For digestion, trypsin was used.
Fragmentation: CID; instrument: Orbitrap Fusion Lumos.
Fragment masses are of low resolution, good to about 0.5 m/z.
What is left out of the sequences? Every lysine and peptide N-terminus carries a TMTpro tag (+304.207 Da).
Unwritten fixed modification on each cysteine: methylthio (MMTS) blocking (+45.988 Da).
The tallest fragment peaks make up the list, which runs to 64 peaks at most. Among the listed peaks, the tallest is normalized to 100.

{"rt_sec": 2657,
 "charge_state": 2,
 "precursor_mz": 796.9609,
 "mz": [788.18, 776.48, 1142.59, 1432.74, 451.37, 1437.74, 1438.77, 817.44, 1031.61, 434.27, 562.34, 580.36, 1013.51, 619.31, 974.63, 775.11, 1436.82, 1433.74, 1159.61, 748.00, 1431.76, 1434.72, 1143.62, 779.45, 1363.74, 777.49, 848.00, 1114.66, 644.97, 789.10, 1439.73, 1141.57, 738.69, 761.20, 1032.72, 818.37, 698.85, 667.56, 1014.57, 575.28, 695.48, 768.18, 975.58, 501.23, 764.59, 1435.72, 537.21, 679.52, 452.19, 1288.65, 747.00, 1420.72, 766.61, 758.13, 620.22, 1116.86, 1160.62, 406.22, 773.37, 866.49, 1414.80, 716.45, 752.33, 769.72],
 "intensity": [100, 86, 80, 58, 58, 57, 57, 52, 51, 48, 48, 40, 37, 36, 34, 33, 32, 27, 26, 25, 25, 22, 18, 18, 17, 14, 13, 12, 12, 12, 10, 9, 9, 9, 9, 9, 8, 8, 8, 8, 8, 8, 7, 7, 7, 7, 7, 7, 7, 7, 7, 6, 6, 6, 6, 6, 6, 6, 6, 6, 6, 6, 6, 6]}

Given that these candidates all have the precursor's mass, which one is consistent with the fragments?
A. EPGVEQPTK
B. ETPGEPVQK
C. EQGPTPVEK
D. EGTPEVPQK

Candidate C, EQGPTPVEK.

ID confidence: high
Matched peaks: 788.18 (prec-H2O²⁺); 776.48 (y4); 1142.59 (b8); 451.37 (y1); 817.44 (b5); 1031.61 (y7); 434.27 (b1); 562.34 (b2); 580.36 (y2); 1013.51 (b7); 619.31 (b3); 974.63 (y6); 1159.61 (y8); 1143.62 (b8 isotope); 777.49 (y4 isotope); 1141.57 (y8-H2O); 1032.72 (y7 isotope); 818.37 (b5 isotope); 975.58 (y6 isotope); 679.52 (y3); 452.19 (y1 isotope); 620.22 (b3 isotope); 1160.62 (y8 isotope); 406.22 (a1); 716.45 (b4)